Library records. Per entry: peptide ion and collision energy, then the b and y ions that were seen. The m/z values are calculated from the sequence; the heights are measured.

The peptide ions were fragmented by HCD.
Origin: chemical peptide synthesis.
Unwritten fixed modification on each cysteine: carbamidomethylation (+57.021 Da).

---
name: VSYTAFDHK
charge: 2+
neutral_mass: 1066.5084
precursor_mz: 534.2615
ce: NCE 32
m_z: [147.113, 187.108, 284.172, 309.156, 350.171, 359.680, 399.199, 441.211, 451.219, 484.727, 522.256, 546.267, 617.304, 718.352, 881.415, 921.410, 968.447]
RelativeIntensity: [10, 49, 74, 1, 3, 8, 17, 33, 5, 33, 1, 30, 66, 100, 73, 2, 76]
ion: ["y1", "b2", "y2", "y5 2+", "b3", "y6 2+", "y3", "y7 2+", "b4", "y8 2+", "b5", "y4", "y5", "y6", "y7", "b8", "y8"]

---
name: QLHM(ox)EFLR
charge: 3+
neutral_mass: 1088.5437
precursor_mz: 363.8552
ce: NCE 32
m_z: [175.119, 218.139, 288.203, 379.209, 424.708, 435.271, 564.314, 711.349]
RelativeIntensity: [63, 1, 100, 3, 7, 45, 28, 5]
ion: ["y1", "y3 2+", "y2", "b3", "y6 2+", "y3", "y4", "y5"]

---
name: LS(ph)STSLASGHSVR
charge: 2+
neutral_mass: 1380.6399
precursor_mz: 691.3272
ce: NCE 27
m_z: [175.119, 361.219, 551.286, 555.300, 642.332, 713.369, 826.453, 913.485, 1014.533]
RelativeIntensity: [1, 2, 2, 3, 100, 14, 5, 6, 2]
ion: ["y1", "y3", "y11 2+", "y5", "y6", "y7", "y8", "y9", "y10"]

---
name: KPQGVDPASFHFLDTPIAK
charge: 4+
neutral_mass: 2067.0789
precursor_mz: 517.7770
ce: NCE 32
m_z: [147.113, 214.647, 218.150, 226.155, 313.169, 331.234, 354.214, 361.695, 411.235, 428.287, 481.926, 510.303, 514.264, 521.290, 529.334, 594.824, 625.330, 638.340, 644.361, 656.328, 673.859, 722.383, 757.445, 770.383, 779.899, 793.420, 904.514, 1041.573]
RelativeIntensity: [18, 2, 21, 23, 6, 2, 13, 5, 23, 17, 30, 30, 2, 29, 21, 5, 100, 34, 17, 2, 28, 41, 21, 2, 3, 3, 25, 9]
ion: ["y1", "y4 2+", "y2", "b2", "b6 2+", "y3", "b3", "b7 2+", "b4", "y4", "y13 3+", "b5", "b10 2+", "y9 2+", "y5", "y10 2+", "b6", "y11 2+", "y6", "b12 2+", "y12 2+", "b7", "y7", "b14 2+", "y14 2+", "b8", "y8", "y9"]

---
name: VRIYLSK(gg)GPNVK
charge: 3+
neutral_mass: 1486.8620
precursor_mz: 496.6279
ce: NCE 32
m_z: [147.113, 246.181, 256.177, 257.653, 266.666, 360.224, 366.724, 369.261, 378.722, 422.238, 457.277, 478.780, 487.793, 514.298, 516.303, 532.324, 564.830, 621.851, 645.408, 671.385, 694.904, 732.440, 756.436, 843.468, 956.552, 974.578, 1031.600]
RelativeIntensity: [13, 7, 7, 2, 2, 4, 2, 10, 5, 6, 28, 3, 2, 100, 4, 59, 2, 1, 48, 2, 1, 27, 14, 19, 2, 2, 1]
ion: ["y1", "y2", "b2", "y5 2+", "b4 2+", "y3", "b6 2+", "b3", "y6 2+", "y7 2+", "y4", "y8 2+", "b7 2+", "y5", "b8 2+", "b4", "b9 2+", "b10 2+", "b5", "b11 2+", "y11 2+", "b6", "y6", "y7", "y8", "b7", "b8"]